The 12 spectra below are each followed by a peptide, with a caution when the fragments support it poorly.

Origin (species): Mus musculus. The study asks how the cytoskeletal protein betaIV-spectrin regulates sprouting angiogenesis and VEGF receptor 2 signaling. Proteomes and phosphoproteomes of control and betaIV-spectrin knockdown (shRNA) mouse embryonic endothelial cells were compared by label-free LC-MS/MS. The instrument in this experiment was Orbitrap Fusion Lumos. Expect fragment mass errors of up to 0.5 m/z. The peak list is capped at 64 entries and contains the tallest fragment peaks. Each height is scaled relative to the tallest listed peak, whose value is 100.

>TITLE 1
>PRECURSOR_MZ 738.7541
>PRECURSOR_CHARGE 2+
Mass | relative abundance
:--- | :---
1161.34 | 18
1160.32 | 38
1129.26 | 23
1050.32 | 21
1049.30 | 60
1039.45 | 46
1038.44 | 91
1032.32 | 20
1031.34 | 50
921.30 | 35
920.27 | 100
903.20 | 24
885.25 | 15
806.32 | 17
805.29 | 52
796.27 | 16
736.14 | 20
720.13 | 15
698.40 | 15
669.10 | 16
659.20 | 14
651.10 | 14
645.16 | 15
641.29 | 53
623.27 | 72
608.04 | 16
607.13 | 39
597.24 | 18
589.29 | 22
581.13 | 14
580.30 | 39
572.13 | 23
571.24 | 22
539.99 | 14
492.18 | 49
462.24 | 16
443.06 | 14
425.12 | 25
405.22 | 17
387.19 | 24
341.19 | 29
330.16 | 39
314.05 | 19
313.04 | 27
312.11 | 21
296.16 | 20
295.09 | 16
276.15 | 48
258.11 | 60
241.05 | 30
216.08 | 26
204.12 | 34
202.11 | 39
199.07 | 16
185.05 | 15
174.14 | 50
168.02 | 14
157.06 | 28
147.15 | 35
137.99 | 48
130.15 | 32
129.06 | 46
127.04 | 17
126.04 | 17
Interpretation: NSQEDS(+79.97)EDSEEK, 90% / NSQEDSEDS(+79.97)EEK, 10%
Cleavages seen: 8 of 11 | Taxon: Mus musculus | Order not shown by the fragments: N1-S2, E4-D5, S6-E7
Ion assignments (top candidate): 920.27 y8-H3PO4; 1049.30 y9-H3PO4; 805.29 y7-H3PO4; 174.14 a2; 492.18 y4; 276.15 y2; 129.06 y1-H2O; 330.16 b3; 202.11 b2; 607.13 y5; 147.15 y1; 921.30 y8-H3PO4 iso1; 313.04 b3-NH3; 903.20 y7; 387.19 y3-H2O; 589.29 y5-H2O or y10-H3PO4^2; 1050.32 y9-H3PO4 iso1; 312.11 b3-H2O; 405.22 y3; 806.32 y7-H3PO4 iso1; 608.04 y5 iso1; 185.05 b2-NH3; 885.25 y7-H2O

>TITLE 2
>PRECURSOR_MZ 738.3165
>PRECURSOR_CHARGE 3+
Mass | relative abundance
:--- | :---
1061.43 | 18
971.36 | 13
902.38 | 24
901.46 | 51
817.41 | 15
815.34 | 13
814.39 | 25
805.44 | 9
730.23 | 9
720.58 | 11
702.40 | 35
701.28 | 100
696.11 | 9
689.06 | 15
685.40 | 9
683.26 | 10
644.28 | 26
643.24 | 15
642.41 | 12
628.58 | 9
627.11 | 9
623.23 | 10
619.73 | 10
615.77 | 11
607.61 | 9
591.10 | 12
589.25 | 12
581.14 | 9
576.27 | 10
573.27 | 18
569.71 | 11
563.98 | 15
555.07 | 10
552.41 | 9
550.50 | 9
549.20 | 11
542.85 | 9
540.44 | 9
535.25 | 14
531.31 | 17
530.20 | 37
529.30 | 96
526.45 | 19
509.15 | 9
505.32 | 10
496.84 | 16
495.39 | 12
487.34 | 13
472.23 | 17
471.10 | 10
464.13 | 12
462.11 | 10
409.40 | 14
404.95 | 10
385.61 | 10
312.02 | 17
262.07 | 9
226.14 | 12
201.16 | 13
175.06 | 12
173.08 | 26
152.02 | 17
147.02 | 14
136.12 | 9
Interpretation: SS(+79.97)SGSEHSTEGSVSLGDGPLSR, 20% / S(+79.97)SSGSEHSTEGSVSLGDGPLSR, 15% / SSS(+79.97)GSEHSTEGSVSLGDGPLSR, 15% / SSSGS(+79.97)EHSTEGSVSLGDGPLSR, 15% / anything else, 35%
Ion assignments (top candidate): 701.28 y7; 529.30 y5; 901.46 y9; 530.20 y5 iso1; 702.40 y7 iso1; 644.28 y6; 814.39 y8; 902.38 y9 iso1; 573.27 y12^2; 472.23 y4; 563.98 b11^2 or y12-H2O^2; 535.25 b10^2 or y11-H2O^2; 815.34 y8 iso1; 175.06 y1; 683.26 y7-H2O; 607.61 b13-H3PO4^2 or b12^2; 262.07 y2

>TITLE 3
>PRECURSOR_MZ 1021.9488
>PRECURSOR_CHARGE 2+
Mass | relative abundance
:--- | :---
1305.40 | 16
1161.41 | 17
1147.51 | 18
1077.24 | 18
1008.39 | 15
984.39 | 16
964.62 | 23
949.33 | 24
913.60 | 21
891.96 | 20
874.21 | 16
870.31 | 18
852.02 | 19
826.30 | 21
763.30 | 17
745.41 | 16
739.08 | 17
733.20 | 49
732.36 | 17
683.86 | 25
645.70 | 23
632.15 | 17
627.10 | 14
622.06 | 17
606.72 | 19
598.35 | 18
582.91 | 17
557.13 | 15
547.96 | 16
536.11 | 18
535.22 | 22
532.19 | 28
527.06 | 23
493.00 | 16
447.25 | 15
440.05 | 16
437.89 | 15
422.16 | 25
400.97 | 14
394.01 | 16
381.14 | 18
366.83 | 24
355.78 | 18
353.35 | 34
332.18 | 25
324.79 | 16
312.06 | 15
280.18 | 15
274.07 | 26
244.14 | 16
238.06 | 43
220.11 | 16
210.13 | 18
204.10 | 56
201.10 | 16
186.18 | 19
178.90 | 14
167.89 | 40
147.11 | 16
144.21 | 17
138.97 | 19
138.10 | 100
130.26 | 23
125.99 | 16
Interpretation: unassigned

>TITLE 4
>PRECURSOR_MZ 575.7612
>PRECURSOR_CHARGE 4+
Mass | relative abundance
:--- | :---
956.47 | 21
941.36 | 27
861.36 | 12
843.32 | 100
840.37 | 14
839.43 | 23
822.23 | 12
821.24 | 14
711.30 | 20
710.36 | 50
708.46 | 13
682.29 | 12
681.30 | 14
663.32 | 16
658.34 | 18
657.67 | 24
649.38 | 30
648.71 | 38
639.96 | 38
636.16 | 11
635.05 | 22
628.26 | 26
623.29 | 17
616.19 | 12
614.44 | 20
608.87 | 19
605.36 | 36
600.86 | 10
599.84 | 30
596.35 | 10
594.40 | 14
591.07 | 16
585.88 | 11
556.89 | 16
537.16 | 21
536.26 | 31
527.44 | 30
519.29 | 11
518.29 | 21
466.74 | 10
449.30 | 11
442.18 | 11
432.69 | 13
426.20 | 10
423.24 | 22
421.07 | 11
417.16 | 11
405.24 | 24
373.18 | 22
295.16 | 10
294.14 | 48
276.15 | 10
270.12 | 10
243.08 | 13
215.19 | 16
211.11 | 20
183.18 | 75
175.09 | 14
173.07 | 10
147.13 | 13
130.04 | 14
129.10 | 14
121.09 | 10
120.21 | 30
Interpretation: ELSHS(+79.97)PPRENSFESSLEFK, 80% / ELS(+79.97)HSPPRENSFESSLEFK, 15%
Taxon: Mus musculus
Ion assignments (top candidate): 710.36 y6; 294.14 y2; 648.71 b11-H2O^2; 605.36 b10-H2O^2 or y5-H2O; 536.26 y4; 120.21 imm. F; 527.44 b14-H3PO4^3; 657.67 b11^2 or y16^3; 405.24 y3-H2O; 839.43 y7; 423.24 y3; 518.29 y4-H2O; 956.47 a8; 614.44 b10^2; 711.30 y6 iso1; 608.87 b11-H3PO4^2; 623.29 y5; 215.19 a2; 130.04 y1-NH3; 594.40 y10^2; 840.37 y7 iso1; 129.10 y1-H2O; 147.13 y1; 243.08 b2; 616.19 b5-H2O; 276.15 y2-H2O

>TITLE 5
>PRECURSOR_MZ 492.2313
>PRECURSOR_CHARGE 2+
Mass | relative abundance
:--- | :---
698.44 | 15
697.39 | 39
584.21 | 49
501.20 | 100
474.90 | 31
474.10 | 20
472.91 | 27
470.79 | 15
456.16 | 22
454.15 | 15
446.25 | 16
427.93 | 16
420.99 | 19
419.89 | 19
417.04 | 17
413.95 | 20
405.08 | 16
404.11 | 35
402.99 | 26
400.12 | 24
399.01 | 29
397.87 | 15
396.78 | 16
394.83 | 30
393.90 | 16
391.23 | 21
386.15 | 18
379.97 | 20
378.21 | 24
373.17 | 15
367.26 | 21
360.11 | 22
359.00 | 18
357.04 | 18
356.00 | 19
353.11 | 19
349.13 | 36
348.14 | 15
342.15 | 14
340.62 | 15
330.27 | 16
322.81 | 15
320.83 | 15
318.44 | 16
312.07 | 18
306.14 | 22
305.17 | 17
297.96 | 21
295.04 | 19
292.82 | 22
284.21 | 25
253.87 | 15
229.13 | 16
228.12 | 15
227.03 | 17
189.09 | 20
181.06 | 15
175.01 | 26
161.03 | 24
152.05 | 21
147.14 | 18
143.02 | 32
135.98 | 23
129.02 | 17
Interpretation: STLT(+79.97)PTQR, 99%
Cleavages seen: 4 of 7 | Taxon: Mus musculus | Order not shown by the fragments: S1-T2, L3-T4, T6-Q7
Ion assignments: 501.20 y4; 584.21 y5-H3PO4; 697.39 y6-H3PO4; 349.13 y6-H3PO4^2; 404.11 y3; 175.01 y1; 161.03 a2; 189.09 b2; 698.44 y6-H3PO4 iso1

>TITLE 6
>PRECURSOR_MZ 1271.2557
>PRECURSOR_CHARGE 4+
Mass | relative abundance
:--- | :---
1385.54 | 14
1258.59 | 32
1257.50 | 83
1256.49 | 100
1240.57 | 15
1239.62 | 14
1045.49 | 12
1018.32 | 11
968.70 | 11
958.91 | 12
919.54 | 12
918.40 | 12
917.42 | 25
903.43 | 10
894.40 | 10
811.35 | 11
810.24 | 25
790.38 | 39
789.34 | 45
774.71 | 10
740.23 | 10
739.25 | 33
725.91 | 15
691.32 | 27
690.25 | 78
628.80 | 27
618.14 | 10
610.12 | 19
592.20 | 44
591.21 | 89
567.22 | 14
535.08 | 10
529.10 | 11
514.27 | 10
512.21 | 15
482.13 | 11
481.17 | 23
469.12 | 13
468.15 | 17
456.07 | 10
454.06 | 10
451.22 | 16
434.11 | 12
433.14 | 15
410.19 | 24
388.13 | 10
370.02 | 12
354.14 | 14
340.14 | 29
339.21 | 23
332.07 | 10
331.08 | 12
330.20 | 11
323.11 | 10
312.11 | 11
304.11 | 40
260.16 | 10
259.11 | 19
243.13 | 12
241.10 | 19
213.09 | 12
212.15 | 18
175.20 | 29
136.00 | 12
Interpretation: no reliable match

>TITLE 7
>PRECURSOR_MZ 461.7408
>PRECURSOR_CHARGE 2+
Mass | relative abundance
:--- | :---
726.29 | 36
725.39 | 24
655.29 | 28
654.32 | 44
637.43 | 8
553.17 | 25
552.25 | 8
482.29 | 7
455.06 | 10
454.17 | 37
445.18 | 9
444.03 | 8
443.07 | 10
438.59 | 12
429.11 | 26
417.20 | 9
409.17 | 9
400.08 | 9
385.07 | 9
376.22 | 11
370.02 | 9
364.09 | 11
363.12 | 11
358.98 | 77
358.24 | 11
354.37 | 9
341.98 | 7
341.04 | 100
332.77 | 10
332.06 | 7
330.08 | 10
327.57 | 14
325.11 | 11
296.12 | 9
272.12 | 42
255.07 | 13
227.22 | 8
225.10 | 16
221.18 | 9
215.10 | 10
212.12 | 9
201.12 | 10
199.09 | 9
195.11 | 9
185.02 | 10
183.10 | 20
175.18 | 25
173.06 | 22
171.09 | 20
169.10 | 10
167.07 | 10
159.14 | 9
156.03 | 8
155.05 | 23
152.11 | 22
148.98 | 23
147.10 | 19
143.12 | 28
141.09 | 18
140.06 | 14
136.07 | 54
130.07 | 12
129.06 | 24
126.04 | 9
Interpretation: LGSILS(+79.97)PR, 60% / LGS(+79.97)ILSPR, 40%
Ion assignments (top candidate): 341.04 y3-H3PO4; 654.32 y6-H3PO4; 272.12 y2; 454.17 y4-H3PO4; 143.12 a2; 553.17 b6-H3PO4; 175.18 y1; 171.09 b2; 455.06 y4-H3PO4 iso1; 552.25 y4

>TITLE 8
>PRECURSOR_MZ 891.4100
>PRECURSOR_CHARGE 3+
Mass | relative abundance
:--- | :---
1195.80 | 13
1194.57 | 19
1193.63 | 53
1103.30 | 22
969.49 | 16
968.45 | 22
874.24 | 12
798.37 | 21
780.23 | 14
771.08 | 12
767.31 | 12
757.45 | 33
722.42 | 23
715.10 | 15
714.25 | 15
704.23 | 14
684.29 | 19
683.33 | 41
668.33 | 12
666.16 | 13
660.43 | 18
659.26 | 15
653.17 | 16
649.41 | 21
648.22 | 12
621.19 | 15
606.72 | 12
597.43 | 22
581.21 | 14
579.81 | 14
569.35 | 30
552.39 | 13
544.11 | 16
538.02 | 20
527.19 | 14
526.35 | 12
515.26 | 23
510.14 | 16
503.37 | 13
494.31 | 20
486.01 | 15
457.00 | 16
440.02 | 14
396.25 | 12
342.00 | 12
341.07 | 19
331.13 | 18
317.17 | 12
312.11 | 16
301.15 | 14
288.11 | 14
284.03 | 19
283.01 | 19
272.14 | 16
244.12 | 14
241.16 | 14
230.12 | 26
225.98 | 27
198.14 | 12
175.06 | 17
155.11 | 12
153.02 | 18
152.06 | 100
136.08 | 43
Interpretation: TQAQHSS(+79.97)PGEMASSPQGLDNPALLR, 75% / TQAQHS(+79.97)SPGEMASSPQGLDNPALLR, 20%
Taxon: Mus musculus
Ion assignments (top candidate): 1193.63 y11; 683.33 y6; 569.35 y5; 230.12 b2; 1103.30 b10; 597.43 y11^2; 968.45 y9; 798.37 y7; 284.03 b3-NH3 or b5^2; 1194.57 y11 iso1; 175.06 y1; 969.49 y9 iso1; 653.17 b6 or b12^2; 301.15 b3; 288.11 y2; 503.37 b10-H3PO4^2

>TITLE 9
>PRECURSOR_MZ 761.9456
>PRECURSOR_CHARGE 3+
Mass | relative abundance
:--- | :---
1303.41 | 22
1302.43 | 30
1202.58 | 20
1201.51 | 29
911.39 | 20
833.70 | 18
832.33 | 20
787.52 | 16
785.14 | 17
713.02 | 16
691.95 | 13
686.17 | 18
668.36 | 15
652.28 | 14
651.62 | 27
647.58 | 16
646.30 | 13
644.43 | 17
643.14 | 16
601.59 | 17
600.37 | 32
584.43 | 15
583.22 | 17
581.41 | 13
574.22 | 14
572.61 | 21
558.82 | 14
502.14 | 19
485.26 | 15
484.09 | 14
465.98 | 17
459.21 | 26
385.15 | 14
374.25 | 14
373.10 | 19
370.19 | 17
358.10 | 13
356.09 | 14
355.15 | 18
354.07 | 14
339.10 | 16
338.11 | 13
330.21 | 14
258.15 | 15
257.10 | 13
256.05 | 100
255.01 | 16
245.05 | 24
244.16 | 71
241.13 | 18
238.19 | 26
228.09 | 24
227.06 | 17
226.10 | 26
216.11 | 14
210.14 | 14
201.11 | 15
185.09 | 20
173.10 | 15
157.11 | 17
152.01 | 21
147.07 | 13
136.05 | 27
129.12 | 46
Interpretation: unknown

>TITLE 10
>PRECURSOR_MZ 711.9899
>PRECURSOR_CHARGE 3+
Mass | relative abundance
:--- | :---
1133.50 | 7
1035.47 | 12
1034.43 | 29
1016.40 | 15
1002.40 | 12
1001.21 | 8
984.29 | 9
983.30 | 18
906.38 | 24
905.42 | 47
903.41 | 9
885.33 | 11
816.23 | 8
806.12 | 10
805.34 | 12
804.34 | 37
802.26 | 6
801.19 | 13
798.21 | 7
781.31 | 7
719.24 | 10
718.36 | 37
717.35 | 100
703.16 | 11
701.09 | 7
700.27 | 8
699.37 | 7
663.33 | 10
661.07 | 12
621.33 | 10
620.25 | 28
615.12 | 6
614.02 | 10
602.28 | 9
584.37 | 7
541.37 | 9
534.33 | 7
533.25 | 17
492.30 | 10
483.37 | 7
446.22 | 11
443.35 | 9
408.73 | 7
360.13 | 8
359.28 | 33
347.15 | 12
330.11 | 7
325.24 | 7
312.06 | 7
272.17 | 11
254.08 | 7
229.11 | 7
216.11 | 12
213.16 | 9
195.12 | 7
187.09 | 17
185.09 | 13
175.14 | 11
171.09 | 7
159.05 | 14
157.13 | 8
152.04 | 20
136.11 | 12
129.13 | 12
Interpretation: SKS(+79.97)DSDTLSVETSPSSVATR, 50% / SKSDS(+79.97)DTLSVETSPSSVATR, 40% / SKSDSDT(+79.97)LSVETSPSSVATR, 5%
Taxon: Mus musculus
Ion assignments (top candidate): 717.35 y7; 905.42 y9; 804.34 y8; 718.36 y7 iso1; 359.28 y7^2; 1034.43 y10; 620.25 y6; 906.38 y9 iso1; 983.30 b9-H2O; 533.25 y5; 1016.40 y10-H2O; 801.19 b7; 1002.40 b10-H3PO4; 216.11 b2; 347.15 y3; 805.34 y8 iso1; 1035.47 y10 iso1; 175.14 y1; 446.22 y4; 885.33 b17-H2O^2; 703.16 b7-H3PO4; 621.33 y6 iso1; 903.41 b9-H3PO4; 816.23 b8-H3PO4; 157.13 y1-H2O; 1001.21 b9; 330.11 y3-NH3; 408.73 b8-H3PO4^2; 699.37 y7-H2O; 534.33 y5 iso1; 1133.50 y11; 802.26 b7 iso1

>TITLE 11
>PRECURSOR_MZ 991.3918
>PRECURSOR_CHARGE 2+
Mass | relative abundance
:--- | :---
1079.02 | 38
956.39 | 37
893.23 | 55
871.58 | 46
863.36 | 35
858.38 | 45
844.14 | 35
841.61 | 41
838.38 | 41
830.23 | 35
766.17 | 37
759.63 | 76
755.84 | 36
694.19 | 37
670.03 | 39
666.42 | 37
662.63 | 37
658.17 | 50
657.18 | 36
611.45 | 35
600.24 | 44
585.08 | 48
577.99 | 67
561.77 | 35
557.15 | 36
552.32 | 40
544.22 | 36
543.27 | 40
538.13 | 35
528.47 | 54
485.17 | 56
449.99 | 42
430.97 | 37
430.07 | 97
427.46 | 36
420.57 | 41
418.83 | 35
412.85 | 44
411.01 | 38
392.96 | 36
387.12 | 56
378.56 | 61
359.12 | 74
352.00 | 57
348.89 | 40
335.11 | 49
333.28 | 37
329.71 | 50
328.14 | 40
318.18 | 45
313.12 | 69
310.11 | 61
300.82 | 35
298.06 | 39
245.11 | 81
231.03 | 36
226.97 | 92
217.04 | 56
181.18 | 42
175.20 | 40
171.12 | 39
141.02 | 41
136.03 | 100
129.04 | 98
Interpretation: DDSIFS(+79.97)S(+79.97)PDVTDIAPSR, 95%
Cleavages seen: 9 of 16 | Taxon: Mus musculus | Order not shown by the fragments: I4-F5, S6-D9, V10-T11, P15-S16
Ion assignments: 430.07 y4; 359.12 y3; 577.99 b5; 658.17 y6; 858.38 y8; 318.18 b3; 175.20 y1; 543.27 y5; 231.03 b2

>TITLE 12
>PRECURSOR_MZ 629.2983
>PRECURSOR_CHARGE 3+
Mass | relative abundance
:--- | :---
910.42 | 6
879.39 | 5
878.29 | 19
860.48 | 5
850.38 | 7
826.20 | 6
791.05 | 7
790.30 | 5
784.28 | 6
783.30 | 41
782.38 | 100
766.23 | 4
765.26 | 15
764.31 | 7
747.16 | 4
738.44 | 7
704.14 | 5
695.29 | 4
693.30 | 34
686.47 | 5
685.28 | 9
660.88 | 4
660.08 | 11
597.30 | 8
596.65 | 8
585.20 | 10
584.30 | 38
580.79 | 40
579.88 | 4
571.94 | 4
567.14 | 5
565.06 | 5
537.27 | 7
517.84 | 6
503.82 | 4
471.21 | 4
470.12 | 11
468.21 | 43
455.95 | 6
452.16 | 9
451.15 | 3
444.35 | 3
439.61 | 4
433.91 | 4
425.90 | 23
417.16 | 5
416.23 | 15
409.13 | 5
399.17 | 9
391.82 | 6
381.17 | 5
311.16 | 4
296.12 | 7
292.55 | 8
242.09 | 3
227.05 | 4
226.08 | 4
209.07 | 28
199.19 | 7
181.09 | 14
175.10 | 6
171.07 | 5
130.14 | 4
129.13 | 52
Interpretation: HASSSPES(+79.97)LKPTPAPGSR, 65% / HASSS(+79.97)PESLKPTPAPGSR, 25% / HASS(+79.97)SPESLKPTPAPGSR, 10%
Taxon: Mus musculus
Ion assignments (top candidate): 782.38 y8; 783.30 y8 iso1; 584.30 y6; 209.07 b2; 878.29 b9-H3PO4; 416.23 y4; 765.26 b8-H3PO4; 181.09 a2; 660.08 y13-H3PO4^2 or y12^2; 470.12 b5; 585.20 y6 iso1; 685.28 y7; 452.16 b5-H2O; 399.17 y4-NH3; 292.55 y6^2; 296.12 b3; 910.42 y9; 175.10 y1; 567.14 b6; 417.16 y4 iso1; 686.47 y7 iso1; 879.39 b9-H3PO4 iso1; 766.23 b8-H3PO4 iso1; 471.21 b5 iso1; 439.61 b9-H3PO4^2